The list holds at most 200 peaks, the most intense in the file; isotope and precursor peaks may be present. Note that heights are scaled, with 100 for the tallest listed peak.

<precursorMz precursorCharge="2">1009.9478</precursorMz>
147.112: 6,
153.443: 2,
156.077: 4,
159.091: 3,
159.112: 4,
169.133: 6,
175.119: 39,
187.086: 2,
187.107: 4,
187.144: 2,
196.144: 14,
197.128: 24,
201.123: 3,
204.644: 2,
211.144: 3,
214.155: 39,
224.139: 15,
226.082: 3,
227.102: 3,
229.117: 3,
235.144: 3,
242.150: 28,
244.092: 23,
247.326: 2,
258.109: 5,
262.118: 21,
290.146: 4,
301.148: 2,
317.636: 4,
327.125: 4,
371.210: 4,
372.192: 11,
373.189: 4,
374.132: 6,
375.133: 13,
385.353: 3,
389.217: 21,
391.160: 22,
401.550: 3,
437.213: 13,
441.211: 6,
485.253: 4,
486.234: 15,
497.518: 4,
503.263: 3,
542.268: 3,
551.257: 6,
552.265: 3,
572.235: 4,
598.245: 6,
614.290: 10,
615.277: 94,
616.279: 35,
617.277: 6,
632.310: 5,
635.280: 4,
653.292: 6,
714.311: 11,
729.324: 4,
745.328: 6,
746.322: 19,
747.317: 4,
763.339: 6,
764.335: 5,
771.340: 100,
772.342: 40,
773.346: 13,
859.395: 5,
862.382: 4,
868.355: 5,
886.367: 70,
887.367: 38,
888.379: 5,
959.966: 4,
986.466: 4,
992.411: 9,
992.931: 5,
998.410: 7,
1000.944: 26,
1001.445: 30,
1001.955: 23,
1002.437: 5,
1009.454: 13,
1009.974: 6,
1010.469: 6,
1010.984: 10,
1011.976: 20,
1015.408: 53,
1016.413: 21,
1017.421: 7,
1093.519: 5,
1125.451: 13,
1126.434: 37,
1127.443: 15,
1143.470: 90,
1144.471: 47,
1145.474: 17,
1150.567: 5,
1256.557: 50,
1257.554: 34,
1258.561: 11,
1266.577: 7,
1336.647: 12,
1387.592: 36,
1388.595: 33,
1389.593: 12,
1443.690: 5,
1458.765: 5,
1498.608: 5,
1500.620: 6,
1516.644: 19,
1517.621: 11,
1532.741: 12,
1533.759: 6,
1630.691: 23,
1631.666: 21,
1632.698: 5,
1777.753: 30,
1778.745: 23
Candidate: QLFNEMIQEN[Deamidated]GYNFDR
Reliability: 0.99
Formula: C88H127N23O30S
Calculated mass: 2017.8840 Da
Backbone bonds with an ion: 14 of 15
Observed mass: 2017.881 Da
Residues the ladder does not order: Q1-L2
Fragment ions:
771.34  y6+
615.28  b5-NH3+
1143.47  y9+
886.37  y7+
1015.41  y8+
1256.56  y10+
1144.47  y9+ isotope
772.34  y6+ isotope
214.16  a2+
175.12  y1+
887.37  y7+ isotope
1126.43  y9-NH3+
1387.59  y11+
616.28  b5-NH3+ isotope
1257.55  y10+ isotope
1388.60  y11+ isotope
1001.45  parent-H2O++ isotope
1777.75  y14+
242.15  b2+
1000.94  parent-H2O++
1778.75  y14+ isotope
1630.69  y13+
1001.96  parent-H2O++ 2nd isotope
244.09  internal NE
391.16  internal FNE
262.12  internal FN
1016.41  y8+ isotope
389.22  b3+
746.32  b6-NH3+
1516.64  y12+
1145.47  y9+ 2nd isotope
1127.44  y9-NH3+ isotope
224.14  b2-H2O+
486.23  b4-NH3+
1125.45  y9-H2O+
375.13  internal NEM
437.21  y3+
773.35  y6+ 2nd isotope
1389.59  y11+ 2nd isotope
714.31  y5+
372.19  b3-NH3+
1258.56  y10+ 2nd isotope
614.29  b5-H2O+
1017.42  y8+ 2nd isotope
763.34  b6+
551.26  y4+
745.33  b6-H2O+
617.28  b5-NH3+ 2nd isotope
632.31  b5+
1498.61  y12-H2O+
868.36  y7-H2O+
859.40  b7-NH3+
258.11  internal QE
290.15  y2+
373.19  internal MIQ
986.47  b8-H2O+
485.25  b4-H2O+
371.21  b3-H2O+
572.24  y9++
552.27  y4+ isotope
503.26  b4+
226.08  internal NE-H2O

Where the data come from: Sample: Homo sapiens. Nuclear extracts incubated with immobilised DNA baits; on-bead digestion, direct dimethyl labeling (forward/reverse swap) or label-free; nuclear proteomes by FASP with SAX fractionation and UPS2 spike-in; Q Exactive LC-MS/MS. Sample details: strain: K562; treatment: none (nuclear proteome); extract: nuclear extract, FASP digest; method: label-free, SAX fractionation; fraction: SAX pH 3. Precursor fragmentation: HCD.